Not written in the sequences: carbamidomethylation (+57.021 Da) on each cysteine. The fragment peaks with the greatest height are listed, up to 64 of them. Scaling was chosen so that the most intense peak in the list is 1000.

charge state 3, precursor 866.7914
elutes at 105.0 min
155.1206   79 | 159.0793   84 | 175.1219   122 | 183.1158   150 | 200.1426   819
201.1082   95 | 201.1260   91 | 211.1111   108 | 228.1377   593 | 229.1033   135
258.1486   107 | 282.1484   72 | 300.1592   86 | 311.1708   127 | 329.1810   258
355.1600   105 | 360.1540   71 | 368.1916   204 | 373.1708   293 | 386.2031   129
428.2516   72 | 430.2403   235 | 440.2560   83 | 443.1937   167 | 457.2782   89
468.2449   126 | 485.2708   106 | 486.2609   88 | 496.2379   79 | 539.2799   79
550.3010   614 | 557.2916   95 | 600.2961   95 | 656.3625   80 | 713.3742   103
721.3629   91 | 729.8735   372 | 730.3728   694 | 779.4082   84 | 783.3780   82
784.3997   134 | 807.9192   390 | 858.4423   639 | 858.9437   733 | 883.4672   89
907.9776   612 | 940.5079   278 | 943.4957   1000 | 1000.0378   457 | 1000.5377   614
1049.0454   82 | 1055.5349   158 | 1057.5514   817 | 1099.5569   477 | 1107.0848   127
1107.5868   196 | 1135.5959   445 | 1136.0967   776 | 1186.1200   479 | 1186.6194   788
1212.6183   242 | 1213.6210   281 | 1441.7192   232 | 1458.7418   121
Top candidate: NLTGVDIAVTGVPFDQAVTNRPGTR (99%)
Formula: C112H184N34O37
Error: -1.5 ppm
Bond coverage: 14 of 24
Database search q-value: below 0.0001
Protein's organism: Ruegeria pomeroyi
Residues the ladder does not order: N1-L2, P13-D15, Q16-R21, P22-T24
Peak identities:
155.1206   79 <?> | 159.0793   84 <?> | 175.1219   122 <?> | 183.1158   150 <?> | 200.1426   819 <?>
201.1082   95 <?> | 201.1260   91 <?> | 211.1111   108 <?> | 228.1377   593 <?> | 229.1033   135 <?>
258.1486   107 <?> | 282.1484   72 <?> | 300.1592   86 <?> | 311.1708   127 <b_3-H2O> | 329.1810   258 <b_3>
355.1600   105 <?> | 360.1540   71 <internal PFD> | 368.1916   204 <b_4-H2O> | 373.1708   293 <internal TGVD> | 386.2031   129 <b_4>
428.2516   72 <?> | 430.2403   235 <y_4> | 440.2560   83 <?> | 443.1937   167 <?> | 457.2782   89 <a_5>
468.2449   126 <b_5-NH3> | 485.2708   106 <b_5> | 486.2609   88 <?> | 496.2379   79 <?> | 539.2799   79 <?>
550.3010   614 <y_10^2> | 557.2916   95 <?> | 600.2961   95 <b_6> | 656.3625   80 <?> | 713.3742   103 <b_7>
721.3629   91 <y_13-NH3^2> | 729.8735   372 <y_13^2> | 730.3728   694 <?> | 779.4082   84 <y_14^2> | 783.3780   82 <?>
784.3997   134 <y_7-NH3> | 807.9192   390 <y_15^2> | 858.4423   639 <y_16^2> | 858.9437   733 <y_16^2 isotope> | 883.4672   89 <y_8-NH3>
907.9776   612 <y_17^2> | 940.5079   278 <?> | 943.4957   1000 <y_18^2> | 1000.0378   457 <y_19^2> | 1000.5377   614 <y_19^2 isotope>
1049.0454   82 <y_20-NH3^2> | 1055.5349   158 <?> | 1057.5514   817 <y_20^2> | 1099.5569   477 <?> | 1107.0848   127 <y_21^2>
1107.5868   196 <y_21^2 isotope> | 1135.5959   445 <y_22^2> | 1136.0967   776 <y_22^2 isotope> | 1186.1200   479 <y_23^2> | 1186.6194   788 <y_23^2 isotope>
1212.6183   242 <b_24^2> | 1213.6210   281 <?> | 1441.7192   232 <y_13-NH3> | 1458.7418   121 <y_13>

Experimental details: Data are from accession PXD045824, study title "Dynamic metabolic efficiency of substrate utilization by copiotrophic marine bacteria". The study's record names Alteromonas macleodii and Ruegeria pomeroyi DSS-3. Sample conditions: strain: DSS-3; material: cells; medium: acetate. The protein sample was treated with trypsin for digestion. The measurements were made on Orbitrap Fusion.